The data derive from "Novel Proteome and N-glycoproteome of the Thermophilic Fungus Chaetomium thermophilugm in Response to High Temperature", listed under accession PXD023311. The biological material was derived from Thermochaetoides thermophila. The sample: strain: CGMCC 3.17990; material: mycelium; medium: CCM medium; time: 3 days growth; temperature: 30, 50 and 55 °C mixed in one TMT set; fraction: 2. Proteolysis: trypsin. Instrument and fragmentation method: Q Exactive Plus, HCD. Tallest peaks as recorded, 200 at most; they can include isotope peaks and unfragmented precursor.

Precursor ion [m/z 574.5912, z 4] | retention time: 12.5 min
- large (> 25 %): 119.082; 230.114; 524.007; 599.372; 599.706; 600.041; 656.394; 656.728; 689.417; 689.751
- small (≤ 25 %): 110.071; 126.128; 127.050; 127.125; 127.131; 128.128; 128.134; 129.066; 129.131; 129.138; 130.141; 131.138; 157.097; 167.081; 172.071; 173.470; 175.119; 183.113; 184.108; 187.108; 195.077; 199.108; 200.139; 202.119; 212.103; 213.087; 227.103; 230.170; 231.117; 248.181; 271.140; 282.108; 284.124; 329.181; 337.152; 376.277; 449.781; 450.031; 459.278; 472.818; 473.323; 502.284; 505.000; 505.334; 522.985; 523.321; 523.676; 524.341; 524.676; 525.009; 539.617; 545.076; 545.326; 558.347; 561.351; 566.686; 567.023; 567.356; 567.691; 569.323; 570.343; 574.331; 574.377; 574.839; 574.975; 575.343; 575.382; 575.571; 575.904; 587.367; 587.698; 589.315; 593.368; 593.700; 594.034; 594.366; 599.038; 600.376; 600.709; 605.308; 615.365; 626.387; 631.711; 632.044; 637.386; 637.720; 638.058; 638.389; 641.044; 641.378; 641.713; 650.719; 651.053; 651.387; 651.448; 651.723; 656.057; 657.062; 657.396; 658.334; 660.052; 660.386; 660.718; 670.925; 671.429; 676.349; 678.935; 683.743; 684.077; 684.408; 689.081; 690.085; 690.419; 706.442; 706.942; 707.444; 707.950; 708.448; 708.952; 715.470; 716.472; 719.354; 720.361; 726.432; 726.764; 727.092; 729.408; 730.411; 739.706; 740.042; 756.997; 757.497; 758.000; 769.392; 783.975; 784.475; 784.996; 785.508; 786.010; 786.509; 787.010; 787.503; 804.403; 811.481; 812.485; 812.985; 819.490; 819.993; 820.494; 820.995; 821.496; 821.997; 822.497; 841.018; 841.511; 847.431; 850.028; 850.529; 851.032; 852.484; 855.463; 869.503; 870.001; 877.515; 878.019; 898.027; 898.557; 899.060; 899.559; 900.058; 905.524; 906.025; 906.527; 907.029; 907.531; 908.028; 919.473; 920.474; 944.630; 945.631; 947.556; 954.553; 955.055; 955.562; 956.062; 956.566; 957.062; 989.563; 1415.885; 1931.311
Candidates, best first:
1) TQVGNPEGPNK(+229.16)PNK(+229.16)K(+229.16) [firm]
Mods: a TMT 6/10/11-plex tag on K11, a TMT 6/10/11-plex tag on K14 and a TMT 6/10/11-plex tag on K15; Monoisotopic mass: 2294.3315 Da; Precursor error: +1.8 ppm; Explained intensity: 65%; Protein: Fructose-bisphosphate aldolase (CTHT_0050360, G0SD09); Residues: 291-305; Taxon: Chaetomium thermophilum; Stretches of unproven order: T1-Q2, P9-N10, P12-K14
Fragment annotation: 126.128 [reporter ion] | 127.125 [reporter ion] | 127.131 [reporter ion] | 128.128 [reporter ion] | 128.134 [reporter ion] | 129.131 [reporter ion] | 129.138 [reporter ion] | 130.141 [reporter ion] | 131.138 [reporter ion] | 157.097 [VG internal] | 172.071 [GN internal] | 199.108 [PE-CO internal] | 202.119 [a2] | 212.103 [b2-H2O] | 213.087 [b2-NH3] | 227.103 [PE internal] | 230.114 [b2] | 230.170 [intact tag] | 231.117 [b2 M+1] | 271.140 [VGN internal] | 284.124 [PEG internal] | 329.181 [b3] | 376.277 [y1] | 472.818 [y4(2+)] | 473.323 [y4(2+) M+1] | 505.000 [y7(3+)] | 505.334 [y7(3+) M+1] | 524.007 [y8(3+)] | 524.341 [y8(3+) M+1] | 524.676 [y8(3+) M+2] | 525.009 [y8(3+) M+3] | 567.023 [y9(3+)] | 567.356 [y9(3+) M+1] | 567.691 [y9(3+) M+2] | 599.372 [y10(3+)] | 599.706 [y10(3+) M+1] | 600.041 [y10(3+) M+2] | 600.376 [y10(3+) M+3] | 626.387 [GPNK(+229.16) internal] | 637.386 [y11(3+)] | 637.720 [y11(3+) M+1] | 638.058 [y11(3+) M+2] | 638.389 [y11(3+) M+3] | 651.448 [y5(2+)] | 656.394 [y12(3+)] | 656.728 [y12(3+) M+1] | 657.062 [y12(3+) M+2] | 657.396 [y12(3+) M+3] | 689.417 [y13(3+)] | 689.751 [y13(3+) M+1] | 690.085 [y13(3+) M+2] | 690.419 [y13(3+) M+3] | 756.997 [y7(2+)] | 757.497 [y7(2+) M+1] | 758.000 [y7(2+) M+2] | 785.508 [y8(2+)] | 786.010 [y8(2+) M+1] | 786.509 [y8(2+) M+2] | 787.010 [y8(2+) M+3] | 841.018 [y9-H2O(2+)] | 841.511 [y9-NH3(2+)] | 850.028 [y9(2+)] | 850.529 [y9(2+) M+1] | 851.032 [y9(2+) M+2] | 852.484 [PEGPNK(+229.16) internal] | 898.557 [y10(2+)] | 899.060 [y10(2+) M+1] | 899.559 [y10(2+) M+2] | 900.058 [y10(2+) M+3] | 944.630 [y4] | 945.631 [y4 M+1]